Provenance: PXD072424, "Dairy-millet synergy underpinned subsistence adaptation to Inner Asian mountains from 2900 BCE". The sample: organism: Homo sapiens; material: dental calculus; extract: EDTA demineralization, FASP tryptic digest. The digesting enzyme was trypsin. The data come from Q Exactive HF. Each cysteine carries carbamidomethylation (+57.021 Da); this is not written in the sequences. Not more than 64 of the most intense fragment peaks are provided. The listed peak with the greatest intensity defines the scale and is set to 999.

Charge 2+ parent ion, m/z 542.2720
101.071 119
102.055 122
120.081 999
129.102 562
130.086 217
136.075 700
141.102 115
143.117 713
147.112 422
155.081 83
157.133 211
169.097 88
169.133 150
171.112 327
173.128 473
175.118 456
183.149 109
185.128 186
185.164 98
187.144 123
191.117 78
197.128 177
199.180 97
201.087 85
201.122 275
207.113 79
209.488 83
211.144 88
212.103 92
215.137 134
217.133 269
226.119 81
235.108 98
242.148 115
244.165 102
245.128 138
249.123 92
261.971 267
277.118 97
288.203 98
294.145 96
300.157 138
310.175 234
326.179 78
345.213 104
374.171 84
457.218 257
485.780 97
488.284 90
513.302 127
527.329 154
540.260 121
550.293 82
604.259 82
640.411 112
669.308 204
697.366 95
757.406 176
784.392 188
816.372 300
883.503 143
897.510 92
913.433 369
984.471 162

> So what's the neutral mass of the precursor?
Neutral mass: 1082.529 Da; formula: (m/z − 1.00728) × 2.

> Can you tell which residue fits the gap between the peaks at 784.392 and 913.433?
The gap equals 129.041 and corresponds to glutamate (E), which has a residue mass of 129.043.

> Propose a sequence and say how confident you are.
VAESFEFVR
Conf.: fairly high, 90%

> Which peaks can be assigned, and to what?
{"102.055": "imm E", "120.081": "imm F", "143.117": "a2", "171.112": "b2", "175.118": "y1", "300.157": "b3", "457.218": "y7 2+", "550.293": "y4", "697.366": "y5", "784.392": "y6", "913.433": "y7", "984.471": "y8"}

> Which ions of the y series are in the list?
y1, y4, y5, y6, y7 and y8.

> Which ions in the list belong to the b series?
b2 and b3.

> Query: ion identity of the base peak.
What appears at m/z 120.081 is imm F, namely the immonium ion of phenylalanine.